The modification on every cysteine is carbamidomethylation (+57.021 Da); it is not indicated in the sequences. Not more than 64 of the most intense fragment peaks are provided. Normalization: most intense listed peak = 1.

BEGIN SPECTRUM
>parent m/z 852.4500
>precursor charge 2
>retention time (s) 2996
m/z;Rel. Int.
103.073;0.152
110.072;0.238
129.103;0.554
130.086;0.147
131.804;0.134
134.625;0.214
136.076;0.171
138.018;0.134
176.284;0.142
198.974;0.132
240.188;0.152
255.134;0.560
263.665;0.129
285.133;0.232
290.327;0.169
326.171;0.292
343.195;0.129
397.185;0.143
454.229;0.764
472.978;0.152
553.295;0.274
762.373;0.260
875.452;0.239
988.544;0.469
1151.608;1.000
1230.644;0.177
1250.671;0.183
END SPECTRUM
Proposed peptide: [Delta:H(2)C(2)]-VEAQVYILSKEEGGR (confidence 0.85) or other (confidence 0.15)
Calculated mass: 1702.8890 Da | Precursor error: -2.1 ppm | Intensity explained: 57% | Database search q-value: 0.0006 | Source protein: Elongation factor Tu, mitochondrial (TUFM, P49411) | Residues: 355-369 | Observed mass: 1702.885 Da
Peak annotations:
136.08 immonium Y
255.13 b2
326.17 b3
454.23 b4
553.30 b5
762.37 y7
875.45 y8
988.54 y9
1151.61 y10
1250.67 y11

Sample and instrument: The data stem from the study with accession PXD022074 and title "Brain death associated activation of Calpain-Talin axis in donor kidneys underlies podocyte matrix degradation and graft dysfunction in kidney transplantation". Species: Homo sapiens. Sample details: run type: fraction series; material: kidney cortex biopsy, pooled; fraction: gel slice 14. Digestion was done with trypsin. Acquisition instrument: Q Exactive HF.